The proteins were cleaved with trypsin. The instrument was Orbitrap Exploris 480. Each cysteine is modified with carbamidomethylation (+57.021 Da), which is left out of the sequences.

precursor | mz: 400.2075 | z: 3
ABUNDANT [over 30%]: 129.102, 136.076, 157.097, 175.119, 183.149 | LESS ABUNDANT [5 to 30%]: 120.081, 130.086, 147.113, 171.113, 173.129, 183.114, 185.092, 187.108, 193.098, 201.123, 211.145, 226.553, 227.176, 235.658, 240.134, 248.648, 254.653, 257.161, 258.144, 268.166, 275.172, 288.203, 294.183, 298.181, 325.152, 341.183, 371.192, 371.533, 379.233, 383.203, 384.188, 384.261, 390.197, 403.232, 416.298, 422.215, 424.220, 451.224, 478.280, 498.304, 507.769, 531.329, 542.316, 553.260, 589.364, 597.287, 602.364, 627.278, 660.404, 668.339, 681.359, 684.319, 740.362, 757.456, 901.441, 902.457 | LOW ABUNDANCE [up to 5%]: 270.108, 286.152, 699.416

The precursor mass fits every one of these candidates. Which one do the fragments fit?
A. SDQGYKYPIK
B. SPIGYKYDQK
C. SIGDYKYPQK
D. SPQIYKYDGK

Final answer: B, SPIGYKYDQK. Counting the matched b and y ions gives 1 for A, 11 for B, 4 for C and 3 for D.

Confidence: 99%
Annotated peaks: 129.102 is y1-H2O | 157.097 is a2 | 136.076 is imm. Y | 258.144 is y2-NH3 | 147.113 is y1 | 451.224 is y7^2 | 901.441 is y7 | 553.260 is y4 | 275.172 is y2 | 185.092 is b2 | 257.161 is y2-H2O | 130.086 is y1-NH3 | 681.359 is y5 | 507.769 is y8^2 | 341.183 is y5^2 | 268.166 is int(PIG) | 390.197 is y3 | 298.181 is b3